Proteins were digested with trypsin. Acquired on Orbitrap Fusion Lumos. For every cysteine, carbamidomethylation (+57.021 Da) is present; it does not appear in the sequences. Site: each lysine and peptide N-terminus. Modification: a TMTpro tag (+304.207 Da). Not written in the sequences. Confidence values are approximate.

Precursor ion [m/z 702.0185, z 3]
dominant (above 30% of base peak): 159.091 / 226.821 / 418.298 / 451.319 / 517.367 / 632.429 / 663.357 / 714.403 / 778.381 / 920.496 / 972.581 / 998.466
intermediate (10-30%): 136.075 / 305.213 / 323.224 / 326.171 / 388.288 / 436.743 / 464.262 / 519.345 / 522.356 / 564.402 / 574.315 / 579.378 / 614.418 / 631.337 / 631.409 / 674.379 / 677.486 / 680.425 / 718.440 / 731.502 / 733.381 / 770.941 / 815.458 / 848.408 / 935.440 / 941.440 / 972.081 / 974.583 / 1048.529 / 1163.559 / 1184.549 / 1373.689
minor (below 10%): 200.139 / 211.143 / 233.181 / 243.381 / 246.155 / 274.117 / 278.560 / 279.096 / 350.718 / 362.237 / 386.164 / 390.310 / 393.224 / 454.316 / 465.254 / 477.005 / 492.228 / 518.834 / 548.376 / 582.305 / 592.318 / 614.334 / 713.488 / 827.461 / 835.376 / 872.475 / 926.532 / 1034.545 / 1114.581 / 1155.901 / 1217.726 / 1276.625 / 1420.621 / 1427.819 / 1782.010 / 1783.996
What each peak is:
- y9, 998.466
- b6, 920.496
- W immonium, 159.091
- y7, 778.381
- y6, 663.357
- b1, 418.298
- b2, 517.367
- b3, 631.409
- y8, 941.440
- Y immonium, 136.075
- y4, 464.262
- tag ion, 305.213
- y10, 1184.549
- b4, 718.440
- y2, 246.155
- y3, 393.224
- y5, 592.318
- DAQA internal, 386.164
Likeliest peptide: LVNSSDWGYDAQAFAR 0.99
Mods: only the fixed ones | Elemental formula: C88[13C]7H139N23[15N]2O29 | Calculated mass: 2103.0346 Da | Error: -0.4 ppm | Cleavages seen: 13 of 15 | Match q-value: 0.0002 | Measured neutral mass: 2103.034 Da
Probably mixed in: GPDGALGGANLGTSDLLYM(ox)TGAK (4+, m/z 701.63): y1 451.319, y2 522.356, b3 574.315, y3 579.378, b4 631.337, y4 680.425, b6 815.458, y5 827.461, b7 872.475, b10 1114.581